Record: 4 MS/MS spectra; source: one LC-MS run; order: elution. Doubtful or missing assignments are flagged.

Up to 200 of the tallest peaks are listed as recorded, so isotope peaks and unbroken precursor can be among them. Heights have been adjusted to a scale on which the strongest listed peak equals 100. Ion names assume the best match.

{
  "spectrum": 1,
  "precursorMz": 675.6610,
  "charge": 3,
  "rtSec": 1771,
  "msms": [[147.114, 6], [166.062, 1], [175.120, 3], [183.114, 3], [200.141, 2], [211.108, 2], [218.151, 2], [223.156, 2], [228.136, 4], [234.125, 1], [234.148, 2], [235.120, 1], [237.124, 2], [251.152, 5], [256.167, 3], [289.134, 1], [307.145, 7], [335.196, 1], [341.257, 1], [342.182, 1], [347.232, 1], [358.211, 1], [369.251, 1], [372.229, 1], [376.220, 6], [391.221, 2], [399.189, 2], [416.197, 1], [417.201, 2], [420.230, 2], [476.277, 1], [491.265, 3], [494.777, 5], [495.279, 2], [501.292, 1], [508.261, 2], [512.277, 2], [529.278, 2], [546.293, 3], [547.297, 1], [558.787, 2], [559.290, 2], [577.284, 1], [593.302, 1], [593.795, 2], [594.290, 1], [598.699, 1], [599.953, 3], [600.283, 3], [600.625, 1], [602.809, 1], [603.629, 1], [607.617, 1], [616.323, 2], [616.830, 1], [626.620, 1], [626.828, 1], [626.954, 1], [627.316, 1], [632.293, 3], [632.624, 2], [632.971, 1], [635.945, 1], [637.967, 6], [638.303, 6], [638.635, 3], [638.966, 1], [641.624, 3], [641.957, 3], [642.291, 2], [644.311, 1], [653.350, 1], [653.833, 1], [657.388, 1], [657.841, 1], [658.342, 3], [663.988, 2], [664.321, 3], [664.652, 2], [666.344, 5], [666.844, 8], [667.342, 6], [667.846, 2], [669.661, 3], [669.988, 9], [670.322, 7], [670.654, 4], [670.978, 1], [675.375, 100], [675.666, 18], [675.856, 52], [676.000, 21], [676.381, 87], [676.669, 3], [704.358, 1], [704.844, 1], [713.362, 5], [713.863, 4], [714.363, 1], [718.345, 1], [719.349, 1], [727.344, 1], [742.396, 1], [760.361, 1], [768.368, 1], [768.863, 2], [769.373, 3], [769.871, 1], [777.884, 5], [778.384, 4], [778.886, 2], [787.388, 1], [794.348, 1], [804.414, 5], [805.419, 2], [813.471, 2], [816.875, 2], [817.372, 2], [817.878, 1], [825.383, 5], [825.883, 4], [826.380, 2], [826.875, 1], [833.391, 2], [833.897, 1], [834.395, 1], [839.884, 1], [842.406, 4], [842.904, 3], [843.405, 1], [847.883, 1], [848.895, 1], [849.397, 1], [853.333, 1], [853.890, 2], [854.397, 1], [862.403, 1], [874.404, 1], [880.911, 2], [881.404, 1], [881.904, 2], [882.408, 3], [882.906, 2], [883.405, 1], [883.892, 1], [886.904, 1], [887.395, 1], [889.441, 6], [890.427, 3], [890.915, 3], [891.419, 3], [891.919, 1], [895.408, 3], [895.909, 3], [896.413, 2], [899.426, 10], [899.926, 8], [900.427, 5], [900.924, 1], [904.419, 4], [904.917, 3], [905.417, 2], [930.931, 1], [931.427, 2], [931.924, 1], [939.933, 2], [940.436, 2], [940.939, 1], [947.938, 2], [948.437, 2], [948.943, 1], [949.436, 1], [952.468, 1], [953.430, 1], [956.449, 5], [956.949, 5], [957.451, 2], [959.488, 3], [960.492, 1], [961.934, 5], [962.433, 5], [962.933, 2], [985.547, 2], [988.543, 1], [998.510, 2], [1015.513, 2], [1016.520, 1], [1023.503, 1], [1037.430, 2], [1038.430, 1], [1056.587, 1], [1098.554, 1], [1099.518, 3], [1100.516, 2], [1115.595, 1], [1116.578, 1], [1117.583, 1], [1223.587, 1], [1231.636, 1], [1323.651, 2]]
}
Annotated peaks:
m/z 147.114: y1
m/z 218.151: y2
m/z 376.220: y4
m/z 988.543: y9
m/z 494.777: y9^2
m/z 1231.636: y11
m/z 616.323: y11^2
m/z 713.362: y12^2
m/z 777.884: y13^2
m/z 842.406: y14^2
m/z 899.426: y15^2
m/z 599.953: y15^3
m/z 956.449: y16^2
m/z 637.967: y16^3
m/z 228.136: b2
m/z 342.182: b3
m/z 794.348: b6
m/z 1037.430: b8
m/z 825.383: b13^2
m/z 853.890: b14^2
m/z 904.419: b15^2
m/z 939.933: b16^2
m/z 358.211: y4-H2O
m/z 237.124: y5-H2O^2
m/z 704.358: y12-H2O^2
m/z 704.844: y12-NH3^2
m/z 769.373: y13-NH3^2
m/z 890.427: y15-H2O^2
m/z 890.915: y15-NH3^2
m/z 947.938: y16-NH3^2
m/z 211.108: b2-NH3
m/z 816.875: b13-NH3^2
m/z 895.408: b15-H2O^2
m/z 930.931: b16-H2O^2
m/z 931.427: b16-NH3^2
m/z 200.141: a2
m/z 669.661: parent-H2O^3
m/z 669.988: parent-NH3^3
m/z 675.666: parent^3
m/z 495.279: y9^2 M+1
m/z 600.283: y15^3 M+1
m/z 638.303: y16^3 M+1
m/z 638.635: y16^3 M+2
m/z 638.966: y16^3 M+3
m/z 670.322: parent-NH3^3 M+1
m/z 670.654: parent-NH3^3 M+2
m/z 676.000: parent^3 M+1
m/z 713.863: y12^2 M+1
m/z 714.363: y12^2 M+2
m/z 769.871: y13-NH3^2 M+1
m/z 778.384: y13^2 M+1
m/z 778.886: y13^2 M+2
m/z 817.372: b13-NH3^2 M+1
m/z 817.878: b13-NH3^2 M+2
m/z 825.883: b13^2 M+1
m/z 826.380: b13^2 M+2
m/z 826.875: b13^2 M+3
m/z 842.904: y14^2 M+1
m/z 843.405: y14^2 M+2
m/z 854.397: b14^2 M+1
m/z 891.419: y15-NH3^2 M+1
m/z 891.919: y15-NH3^2 M+2
m/z 895.909: b15-H2O^2 M+1
m/z 896.413: b15-H2O^2 M+2
m/z 899.926: y15^2 M+1
m/z 900.427: y15^2 M+2
m/z 900.924: y15^2 M+3
m/z 904.917: b15^2 M+1
m/z 905.417: b15^2 M+2
m/z 931.924: b16-NH3^2 M+1
m/z 940.436: b16^2 M+1
m/z 940.939: b16^2 M+2
m/z 948.437: y16-NH3^2 M+1
m/z 948.943: y16-NH3^2 M+2
m/z 949.436: y16-NH3^2 M+3
m/z 956.949: y16^2 M+1
m/z 957.451: y16^2 M+2
m/z 1038.430: b8 M+1
Candidate peptides:
- LNNEEH[Carbamidomethyl]NELREVDGTAK 90%
Intensity explained: 36%; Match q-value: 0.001; From protein: Receptor-interacting serine/threonine-protein kinase 1 (RIPK1, Q13546); Position in protein: 168-184; Protein's organism: Homo sapiens

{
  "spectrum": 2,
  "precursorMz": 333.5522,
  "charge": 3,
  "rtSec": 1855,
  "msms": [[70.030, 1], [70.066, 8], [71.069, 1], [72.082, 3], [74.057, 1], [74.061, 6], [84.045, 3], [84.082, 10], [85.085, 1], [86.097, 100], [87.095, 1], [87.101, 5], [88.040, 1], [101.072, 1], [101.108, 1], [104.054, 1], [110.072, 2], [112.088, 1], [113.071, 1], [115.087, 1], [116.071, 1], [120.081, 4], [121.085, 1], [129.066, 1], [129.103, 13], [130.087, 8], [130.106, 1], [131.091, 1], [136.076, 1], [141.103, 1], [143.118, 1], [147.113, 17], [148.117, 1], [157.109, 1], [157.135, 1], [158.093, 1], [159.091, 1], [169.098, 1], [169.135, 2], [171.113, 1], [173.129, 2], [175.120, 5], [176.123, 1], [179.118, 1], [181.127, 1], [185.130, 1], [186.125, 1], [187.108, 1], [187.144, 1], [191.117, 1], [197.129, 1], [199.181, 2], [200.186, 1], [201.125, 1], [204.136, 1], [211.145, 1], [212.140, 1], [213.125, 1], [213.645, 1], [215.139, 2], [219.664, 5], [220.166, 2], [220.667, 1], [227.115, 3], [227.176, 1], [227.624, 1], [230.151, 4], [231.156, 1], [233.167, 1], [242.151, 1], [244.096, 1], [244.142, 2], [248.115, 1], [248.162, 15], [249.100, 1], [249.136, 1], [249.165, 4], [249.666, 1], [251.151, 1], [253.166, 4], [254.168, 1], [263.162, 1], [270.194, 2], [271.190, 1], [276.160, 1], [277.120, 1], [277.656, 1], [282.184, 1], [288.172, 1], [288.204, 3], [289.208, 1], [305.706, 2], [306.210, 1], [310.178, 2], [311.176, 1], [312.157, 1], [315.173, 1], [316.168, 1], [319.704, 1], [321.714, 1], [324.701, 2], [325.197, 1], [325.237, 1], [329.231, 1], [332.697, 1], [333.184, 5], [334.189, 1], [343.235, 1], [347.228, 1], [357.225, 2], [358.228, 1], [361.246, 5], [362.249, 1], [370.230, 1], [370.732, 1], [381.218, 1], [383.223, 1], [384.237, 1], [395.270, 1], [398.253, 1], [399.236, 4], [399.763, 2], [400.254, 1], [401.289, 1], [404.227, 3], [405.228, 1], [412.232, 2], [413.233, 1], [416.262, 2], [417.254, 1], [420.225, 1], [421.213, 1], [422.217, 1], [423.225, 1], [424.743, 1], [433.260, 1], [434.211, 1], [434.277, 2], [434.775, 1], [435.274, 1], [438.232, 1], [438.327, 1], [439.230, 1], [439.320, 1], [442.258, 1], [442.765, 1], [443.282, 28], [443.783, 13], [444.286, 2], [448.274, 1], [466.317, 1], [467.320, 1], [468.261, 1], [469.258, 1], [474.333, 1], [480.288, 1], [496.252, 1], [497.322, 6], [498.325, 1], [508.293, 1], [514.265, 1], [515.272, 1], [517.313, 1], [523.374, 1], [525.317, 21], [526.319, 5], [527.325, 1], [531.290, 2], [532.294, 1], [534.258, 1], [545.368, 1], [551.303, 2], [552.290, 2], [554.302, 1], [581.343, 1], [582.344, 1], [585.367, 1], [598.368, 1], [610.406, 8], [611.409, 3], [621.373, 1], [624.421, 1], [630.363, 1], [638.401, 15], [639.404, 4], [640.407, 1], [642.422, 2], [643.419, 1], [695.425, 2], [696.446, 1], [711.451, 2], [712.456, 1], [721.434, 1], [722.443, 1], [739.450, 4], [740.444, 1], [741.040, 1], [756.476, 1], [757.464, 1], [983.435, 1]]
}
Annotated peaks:
m/z 147.113: y1
m/z 74.061: y1^2
m/z 361.246: y3
m/z 181.127: y3^2
m/z 474.333: y4
m/z 545.368: y5
m/z 525.317: b5
m/z 263.162: b5^2
m/z 638.401: b6
m/z 319.704: b6^2
m/z 739.450: b7
m/z 370.230: b7^2
m/z 129.103: y1-H2O
m/z 130.087: y1-NH3
m/z 343.235: y3-H2O
m/z 508.293: b5-NH3
m/z 621.373: b6-NH3
m/z 721.434: b7-H2O
m/z 497.322: a5
m/z 610.406: a6
m/z 711.451: a7
m/z 157.135: int. LA-CO
m/z 185.130: int. LA
m/z 187.144: int. LT-CO
m/z 197.129: int. LT-H2O
m/z 215.139: int. LT
m/z 270.194: int. RL
m/z 70.066: imm. P
m/z 84.082: imm. K-NH3
m/z 86.097: imm. L/I
m/z 101.108: imm. K
m/z 112.088: imm. R-NH3
m/z 71.069: imm. P M+1
m/z 85.085: imm. K-NH3 M+1
m/z 87.101: imm. L/I M+1
m/z 130.106: y1-H2O M+1
m/z 131.091: y1-NH3 M+1
m/z 148.117: y1 M+1
m/z 362.249: y3 M+1
m/z 370.732: b7^2 M+1
m/z 498.325: a5 M+1
m/z 526.319: b5 M+1
m/z 527.325: b5 M+2
m/z 611.409: a6 M+1
m/z 639.404: b6 M+1
m/z 640.407: b6 M+2
m/z 712.456: a7 M+1
m/z 722.443: b7-H2O M+1
Candidate peptides:
- SPRLALTLK 90%
Intensity explained: 55%; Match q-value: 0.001; From protein: E3 ubiquitin-protein ligase HECTD1 (HECTD1, Q9ULT8); Position in protein: 1814-1822; Protein's organism: Homo sapiens

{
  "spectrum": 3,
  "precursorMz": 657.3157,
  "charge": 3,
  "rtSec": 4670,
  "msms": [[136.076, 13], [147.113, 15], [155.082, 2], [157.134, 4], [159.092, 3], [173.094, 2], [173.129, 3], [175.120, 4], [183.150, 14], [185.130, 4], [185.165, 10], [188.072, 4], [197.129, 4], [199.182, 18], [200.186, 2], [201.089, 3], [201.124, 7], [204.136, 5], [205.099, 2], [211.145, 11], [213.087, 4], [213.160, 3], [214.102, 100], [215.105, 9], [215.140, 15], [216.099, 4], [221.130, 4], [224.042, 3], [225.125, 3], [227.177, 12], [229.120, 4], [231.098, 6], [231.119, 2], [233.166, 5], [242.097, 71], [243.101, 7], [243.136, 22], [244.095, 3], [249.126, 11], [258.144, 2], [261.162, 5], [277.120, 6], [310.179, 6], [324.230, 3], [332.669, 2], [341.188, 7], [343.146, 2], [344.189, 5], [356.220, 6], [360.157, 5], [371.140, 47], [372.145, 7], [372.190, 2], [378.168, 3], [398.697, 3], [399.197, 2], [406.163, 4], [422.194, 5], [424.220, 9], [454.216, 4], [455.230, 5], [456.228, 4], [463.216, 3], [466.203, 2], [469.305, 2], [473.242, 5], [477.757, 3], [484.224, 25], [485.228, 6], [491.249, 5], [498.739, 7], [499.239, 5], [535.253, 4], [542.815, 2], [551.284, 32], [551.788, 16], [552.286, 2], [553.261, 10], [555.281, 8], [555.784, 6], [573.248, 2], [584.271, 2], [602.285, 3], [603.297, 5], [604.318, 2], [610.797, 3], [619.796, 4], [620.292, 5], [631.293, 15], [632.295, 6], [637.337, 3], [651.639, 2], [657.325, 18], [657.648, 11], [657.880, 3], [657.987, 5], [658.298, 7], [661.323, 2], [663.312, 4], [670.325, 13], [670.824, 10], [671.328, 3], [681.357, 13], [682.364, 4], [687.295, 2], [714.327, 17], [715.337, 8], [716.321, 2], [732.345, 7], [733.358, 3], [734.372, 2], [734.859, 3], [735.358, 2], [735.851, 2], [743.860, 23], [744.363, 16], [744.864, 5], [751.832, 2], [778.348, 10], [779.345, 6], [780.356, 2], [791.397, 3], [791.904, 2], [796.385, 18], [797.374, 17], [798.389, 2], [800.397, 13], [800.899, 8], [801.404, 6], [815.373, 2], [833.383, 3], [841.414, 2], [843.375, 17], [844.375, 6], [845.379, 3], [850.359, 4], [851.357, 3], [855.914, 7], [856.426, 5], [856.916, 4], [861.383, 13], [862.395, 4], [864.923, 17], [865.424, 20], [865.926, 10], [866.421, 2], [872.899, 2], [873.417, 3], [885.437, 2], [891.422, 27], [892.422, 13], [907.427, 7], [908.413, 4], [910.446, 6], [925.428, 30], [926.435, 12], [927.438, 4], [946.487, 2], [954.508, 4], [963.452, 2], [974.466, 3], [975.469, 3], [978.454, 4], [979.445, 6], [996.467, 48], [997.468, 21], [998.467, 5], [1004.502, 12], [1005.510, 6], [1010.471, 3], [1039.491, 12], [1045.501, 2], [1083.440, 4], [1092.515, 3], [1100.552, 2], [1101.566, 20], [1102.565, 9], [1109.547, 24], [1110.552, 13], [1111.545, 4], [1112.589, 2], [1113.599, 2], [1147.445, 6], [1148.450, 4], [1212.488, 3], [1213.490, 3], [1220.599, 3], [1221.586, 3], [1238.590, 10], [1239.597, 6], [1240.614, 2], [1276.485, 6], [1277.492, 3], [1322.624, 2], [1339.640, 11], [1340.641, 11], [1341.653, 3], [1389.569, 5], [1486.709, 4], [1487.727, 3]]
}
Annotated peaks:
m/z 147.113: y1
m/z 310.179: y2
m/z 424.220: y3
m/z 553.261: y4
m/z 681.357: y5
m/z 341.188: y5^2
m/z 796.385: y6
m/z 398.697: y6^2
m/z 925.428: y7
m/z 463.216: y7^2
m/z 996.467: y8
m/z 498.739: y8^2
m/z 1109.547: y9
m/z 555.281: y9^2
m/z 1238.590: y10
m/z 619.796: y10^2
m/z 663.312: y11^2
m/z 732.345: b6
m/z 861.383: b7
m/z 974.466: b8
m/z 1045.501: b9
m/z 535.253: y4-H2O
m/z 332.669: y5-NH3^2
m/z 907.427: y7-H2O
m/z 908.413: y7-NH3
m/z 454.216: y7-H2O^2
m/z 978.454: y8-H2O
m/z 979.445: y8-NH3
m/z 1092.515: y9-NH3
m/z 1220.599: y10-H2O
m/z 1221.586: y10-NH3
m/z 610.797: y10-H2O^2
m/z 714.327: b6-H2O
m/z 843.375: b7-H2O
m/z 833.383: a7
m/z 651.639: parent-NH3^3
m/z 372.190: int. E[Dehydrated]LF
m/z 136.076: imm. Y
m/z 399.197: y6^2 M+1
m/z 499.239: y8^2 M+1
m/z 555.784: y9^2 M+1
m/z 682.364: y5 M+1
m/z 715.337: b6-H2O M+1
m/z 844.375: b7-H2O M+1
m/z 845.379: b7-H2O M+2
m/z 862.395: b7 M+1
m/z 926.435: y7 M+1
m/z 927.438: y7 M+2
m/z 975.469: b8 M+1
m/z 997.468: y8 M+1
m/z 998.467: y8 M+2
m/z 1110.552: y9 M+1
m/z 1239.597: y10 M+1
Candidate peptides:
- C[Carbamidomethyl]LE[Dehydrated]LFSELAEDKENYK 55%
- C[Carbamidomethyl]LELFS[Dehydrated]ELAEDKENYK 25%
- another sequence or form 20%
From protein: Heat shock protein HSP 90-beta (HSP90AB1, P08238); Position in protein: 412-427; Protein's organism: Homo sapiens

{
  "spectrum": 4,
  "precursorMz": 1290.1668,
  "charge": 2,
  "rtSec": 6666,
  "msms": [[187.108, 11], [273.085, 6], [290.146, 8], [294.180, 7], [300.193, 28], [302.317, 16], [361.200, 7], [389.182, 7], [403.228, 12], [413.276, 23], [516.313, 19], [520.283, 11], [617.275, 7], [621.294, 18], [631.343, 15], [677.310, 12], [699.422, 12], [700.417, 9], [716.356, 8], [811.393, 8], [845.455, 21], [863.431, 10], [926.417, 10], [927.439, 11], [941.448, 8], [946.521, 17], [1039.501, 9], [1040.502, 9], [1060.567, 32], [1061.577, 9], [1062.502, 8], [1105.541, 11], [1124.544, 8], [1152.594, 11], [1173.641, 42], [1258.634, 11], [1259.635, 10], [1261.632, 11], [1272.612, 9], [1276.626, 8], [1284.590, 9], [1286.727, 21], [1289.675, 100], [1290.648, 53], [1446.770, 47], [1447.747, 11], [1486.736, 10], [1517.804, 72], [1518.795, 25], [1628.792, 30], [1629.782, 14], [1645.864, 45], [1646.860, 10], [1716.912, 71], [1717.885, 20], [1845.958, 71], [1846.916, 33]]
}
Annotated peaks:
m/z 290.146: y2
m/z 403.228: y3
m/z 516.313: y4
m/z 631.343: y5
m/z 946.521: y8
m/z 1060.567: y9
m/z 1173.641: y10
m/z 1286.727: y11
m/z 1446.770: y12
m/z 1517.804: y13
m/z 1645.864: y14
m/z 1716.912: y15
m/z 1845.958: y16
m/z 187.108: b2
m/z 300.193: b3
m/z 413.276: b4
m/z 621.294: b6
m/z 863.431: b8
m/z 1062.502: b10
m/z 716.356: b7-H2O
m/z 1061.577: y9 M+1
m/z 1518.795: y13 M+1
m/z 1646.860: y14 M+1
Candidate peptides:
- SVLLC[Trioxidation]GIEAQAC[Carbamidomethyl]ILNTTLDLLDR 90%
Intensity explained: 54%; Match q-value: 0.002; From protein: Isochorismatase domain-containing protein 2 (ISOC2, Q96AB3); Position in protein: 103-125; Protein's organism: Homo sapiens

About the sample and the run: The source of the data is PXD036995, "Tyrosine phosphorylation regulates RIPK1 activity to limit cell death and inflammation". In terms of species, the sample is from Homo sapiens. Sample conditions: strain: HEK293T; material: cells; genotype: overexpression of Flag-tagged human RIPK1; treatment: anti-Flag pull-down of Flag-RIPK1; extract: anti-Flag immunoprecipitate, in-gel tryptic digest. The digest was prepared with trypsin. Setup: Orbitrap Fusion, HCD.